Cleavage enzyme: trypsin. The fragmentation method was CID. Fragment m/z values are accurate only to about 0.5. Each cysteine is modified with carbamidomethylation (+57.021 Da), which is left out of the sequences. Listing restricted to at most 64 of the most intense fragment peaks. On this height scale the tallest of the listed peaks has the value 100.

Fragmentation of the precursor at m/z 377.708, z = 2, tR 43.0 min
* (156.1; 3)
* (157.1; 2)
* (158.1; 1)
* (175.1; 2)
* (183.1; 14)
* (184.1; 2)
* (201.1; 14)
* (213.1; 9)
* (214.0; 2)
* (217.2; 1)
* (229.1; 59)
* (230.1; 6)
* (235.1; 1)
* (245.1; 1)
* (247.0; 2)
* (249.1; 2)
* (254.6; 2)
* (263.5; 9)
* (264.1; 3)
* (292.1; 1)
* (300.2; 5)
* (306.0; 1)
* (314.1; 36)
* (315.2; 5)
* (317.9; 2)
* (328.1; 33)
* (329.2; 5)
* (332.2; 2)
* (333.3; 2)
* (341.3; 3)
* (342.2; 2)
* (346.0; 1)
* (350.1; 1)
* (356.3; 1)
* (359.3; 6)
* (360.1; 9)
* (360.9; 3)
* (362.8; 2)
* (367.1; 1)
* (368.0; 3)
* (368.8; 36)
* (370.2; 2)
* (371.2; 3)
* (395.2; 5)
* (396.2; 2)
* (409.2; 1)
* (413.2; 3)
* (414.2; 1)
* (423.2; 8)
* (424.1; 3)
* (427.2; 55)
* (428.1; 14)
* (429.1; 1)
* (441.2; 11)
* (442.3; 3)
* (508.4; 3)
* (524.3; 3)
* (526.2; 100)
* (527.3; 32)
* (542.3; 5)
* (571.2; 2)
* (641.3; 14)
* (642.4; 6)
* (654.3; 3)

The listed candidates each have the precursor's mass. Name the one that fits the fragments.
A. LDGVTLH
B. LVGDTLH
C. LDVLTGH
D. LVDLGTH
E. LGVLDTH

Candidate C. Matched b and y ions per candidate: 7 for A, 5 for B, 12 for C, 9 for D and 2 for E.

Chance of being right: 99%
Fragment annotation:
* 156.1 = y1
* 201.1 = a2
* 213.1 = y2
* 229.1 = b2
* 263.5 = y5^2+
* 300.2 = a3
* 314.1 = y3
* 328.1 = b3
* 368.8 = precursor-H2O^2+
* 413.2 = a4
* 423.2 = b4-H2O
* 424.1 = b4-H2O M+1
* 427.2 = y4
* 428.1 = y4 M+1
* 441.2 = b4
* 442.3 = b4 M+1
* 524.3 = b5-H2O
* 526.2 = y5
* 527.3 = y5 M+1
* 542.3 = b5
* 641.3 = y6
* 642.4 = y6 M+1